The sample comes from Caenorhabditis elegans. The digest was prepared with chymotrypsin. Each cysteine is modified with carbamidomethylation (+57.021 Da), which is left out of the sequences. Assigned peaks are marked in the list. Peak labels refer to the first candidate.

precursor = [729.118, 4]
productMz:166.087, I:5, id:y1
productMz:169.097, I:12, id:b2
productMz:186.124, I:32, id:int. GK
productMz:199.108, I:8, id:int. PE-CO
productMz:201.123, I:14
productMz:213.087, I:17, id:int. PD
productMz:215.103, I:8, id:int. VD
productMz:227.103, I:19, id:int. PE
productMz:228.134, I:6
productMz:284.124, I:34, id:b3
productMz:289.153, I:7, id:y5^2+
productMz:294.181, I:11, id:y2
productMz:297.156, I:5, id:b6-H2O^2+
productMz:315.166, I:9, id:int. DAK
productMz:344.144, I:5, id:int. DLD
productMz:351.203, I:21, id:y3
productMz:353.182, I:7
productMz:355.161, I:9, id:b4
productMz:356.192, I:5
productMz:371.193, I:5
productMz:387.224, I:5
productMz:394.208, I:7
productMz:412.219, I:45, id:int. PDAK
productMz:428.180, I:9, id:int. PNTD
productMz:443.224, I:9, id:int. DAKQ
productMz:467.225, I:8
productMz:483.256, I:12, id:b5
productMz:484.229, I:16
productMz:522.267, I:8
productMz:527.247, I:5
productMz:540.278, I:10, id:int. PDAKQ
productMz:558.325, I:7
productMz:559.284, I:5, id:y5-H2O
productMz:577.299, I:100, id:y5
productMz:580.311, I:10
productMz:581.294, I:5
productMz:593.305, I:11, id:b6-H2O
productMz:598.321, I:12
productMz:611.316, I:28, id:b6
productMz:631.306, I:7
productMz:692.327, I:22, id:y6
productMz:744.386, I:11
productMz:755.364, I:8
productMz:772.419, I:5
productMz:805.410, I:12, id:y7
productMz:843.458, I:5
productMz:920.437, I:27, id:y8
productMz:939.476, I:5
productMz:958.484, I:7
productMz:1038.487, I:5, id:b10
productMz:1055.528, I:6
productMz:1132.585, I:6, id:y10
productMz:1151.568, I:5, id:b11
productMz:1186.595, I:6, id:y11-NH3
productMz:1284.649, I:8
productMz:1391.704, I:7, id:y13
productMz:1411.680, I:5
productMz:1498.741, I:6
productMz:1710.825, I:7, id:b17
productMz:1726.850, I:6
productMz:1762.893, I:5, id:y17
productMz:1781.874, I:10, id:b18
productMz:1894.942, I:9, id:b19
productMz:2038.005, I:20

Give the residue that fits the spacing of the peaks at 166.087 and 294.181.
A gap of 128.094 fits lysine (K), residue mass 128.095.

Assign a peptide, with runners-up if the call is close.
APDAKQPNTDLGEGKTSALVDLDPEGKF
Reliability: 99%

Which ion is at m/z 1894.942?
m/z 1894.942 is assigned as b19, that is, the first 19 residues (APDAKQPNTDLGEGKTSAL), charge 1+.

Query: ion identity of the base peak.
The peak at m/z 577.299 is y5: the last 5 residues (PEGKF), charge 1+.

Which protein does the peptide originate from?
Probable arginine kinase F46H5.3 (F46H5.3, Q10454), residues 132 to 159.

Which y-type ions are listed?
y1, y2, y3, y5, y6, y7, y8, y10, y13 and y17.